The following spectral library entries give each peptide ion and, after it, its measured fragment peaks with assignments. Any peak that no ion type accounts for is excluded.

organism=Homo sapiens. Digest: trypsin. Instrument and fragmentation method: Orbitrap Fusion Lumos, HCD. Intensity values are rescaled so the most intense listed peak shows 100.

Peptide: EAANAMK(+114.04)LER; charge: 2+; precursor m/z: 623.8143
417.248   28 y3
439.189   28 b5-18
659.383   55 y4
790.426   76 y5
861.463   100 y6
975.499   59 y7
1046.543   52 y8
Probability: 99%

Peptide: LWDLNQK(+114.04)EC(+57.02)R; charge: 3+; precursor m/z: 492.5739
159.091   58 imm(W)
175.119   61 y1
272.175   59 a2
300.171   44 b2
335.150   78 y2
343.161   18 internal-DLN
409.188   32 y5-17^2
415.198   35 b3
464.194   100 y3
466.207   24 y6-17^2
706.329   74 y4
834.390   45 y5
931.414   30 y6-17
948.432   96 y6
Probability: 99%

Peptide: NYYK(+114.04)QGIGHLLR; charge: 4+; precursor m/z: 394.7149
136.075   100 imm(Y)
175.119   27 y1
250.119   39 a2
269.676   35 y4^2
288.202   25 y2
298.188   24 y5^2
383.241   18 y7^2
401.287   50 y3
438.757   44 y8-17^2
595.367   79 y5
748.439   15 y7-17
893.519   30 y8
Probability: 99%